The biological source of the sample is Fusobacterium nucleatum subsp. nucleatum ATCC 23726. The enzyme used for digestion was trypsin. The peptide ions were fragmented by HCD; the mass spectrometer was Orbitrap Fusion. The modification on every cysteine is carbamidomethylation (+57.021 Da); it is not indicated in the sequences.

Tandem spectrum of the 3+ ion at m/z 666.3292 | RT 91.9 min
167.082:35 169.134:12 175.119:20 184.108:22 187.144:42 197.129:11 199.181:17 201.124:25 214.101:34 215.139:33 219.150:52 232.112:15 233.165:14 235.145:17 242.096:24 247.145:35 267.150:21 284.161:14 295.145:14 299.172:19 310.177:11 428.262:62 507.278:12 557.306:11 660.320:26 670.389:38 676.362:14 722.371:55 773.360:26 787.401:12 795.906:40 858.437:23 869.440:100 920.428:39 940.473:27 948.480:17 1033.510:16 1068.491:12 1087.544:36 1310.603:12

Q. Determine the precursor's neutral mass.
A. The m/z less the proton mass (1.00728), all multiplied by 3, is 1995.966 Da.

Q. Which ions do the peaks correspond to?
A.
ion	m/z
y1	175.119
y4	428.262
y5	557.306
y6	670.389
y8	948.480
y12^2	722.371
y13^2	795.906
y14^2	869.440
y9-NH3	1087.544
b2-H2O	242.096
a2	232.112
precursor-H2O^3	660.320
PV-CO internal	169.134
PV internal	197.129
FF-CO internal	267.150
FF internal	295.145

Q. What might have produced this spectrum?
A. QMFFNPQRYDLEPVGR (confidence 99%)

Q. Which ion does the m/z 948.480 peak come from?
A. m/z 948.480 is identified as y8, representing the last 8 residues (YDLEPVGR), charge 1+.